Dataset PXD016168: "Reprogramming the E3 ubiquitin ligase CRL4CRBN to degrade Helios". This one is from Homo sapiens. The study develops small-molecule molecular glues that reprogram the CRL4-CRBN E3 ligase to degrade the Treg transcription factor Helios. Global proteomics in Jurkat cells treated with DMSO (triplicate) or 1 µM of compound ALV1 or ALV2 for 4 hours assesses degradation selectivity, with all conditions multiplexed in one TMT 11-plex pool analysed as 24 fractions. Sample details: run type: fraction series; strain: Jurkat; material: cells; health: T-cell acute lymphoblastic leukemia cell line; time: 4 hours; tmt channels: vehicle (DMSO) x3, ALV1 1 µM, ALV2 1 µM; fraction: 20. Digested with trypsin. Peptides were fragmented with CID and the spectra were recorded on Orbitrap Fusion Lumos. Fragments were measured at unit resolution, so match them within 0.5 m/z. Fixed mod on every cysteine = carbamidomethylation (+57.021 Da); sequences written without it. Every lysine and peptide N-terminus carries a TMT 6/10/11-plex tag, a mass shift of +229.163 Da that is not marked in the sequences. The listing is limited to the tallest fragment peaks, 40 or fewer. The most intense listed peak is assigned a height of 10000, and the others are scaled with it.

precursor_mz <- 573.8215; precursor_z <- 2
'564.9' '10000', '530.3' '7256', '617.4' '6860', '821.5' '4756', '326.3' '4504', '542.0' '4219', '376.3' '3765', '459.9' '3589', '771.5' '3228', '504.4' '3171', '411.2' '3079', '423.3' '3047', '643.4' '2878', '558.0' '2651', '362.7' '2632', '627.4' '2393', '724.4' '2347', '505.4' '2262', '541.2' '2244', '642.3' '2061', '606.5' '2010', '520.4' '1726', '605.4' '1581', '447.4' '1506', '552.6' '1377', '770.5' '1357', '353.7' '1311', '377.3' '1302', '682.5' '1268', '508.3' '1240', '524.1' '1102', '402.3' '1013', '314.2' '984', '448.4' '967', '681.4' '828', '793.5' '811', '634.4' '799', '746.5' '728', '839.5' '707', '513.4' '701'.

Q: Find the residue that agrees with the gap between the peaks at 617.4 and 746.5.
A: Difference 129.1, in line with glutamate (E) (residue mass 129.0).

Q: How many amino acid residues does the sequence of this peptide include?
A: 9 residues.

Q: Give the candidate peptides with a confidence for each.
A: GNEPPPPPL - near certain, 99%

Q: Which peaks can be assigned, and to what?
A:
564.9: parent-18^2+
530.3: b_3
617.4: y_6
821.5: b_6
326.3: y_3
423.3: y_4
627.4: b_4
724.4: b_5
520.4: y_5
793.5: a_6
746.5: y_7
513.4: b_3-17

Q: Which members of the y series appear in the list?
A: y3, y4, y5, y6 and y7.

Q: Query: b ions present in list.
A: b3, b4, b5 and b6.

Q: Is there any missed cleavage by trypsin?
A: Missed sites: 0.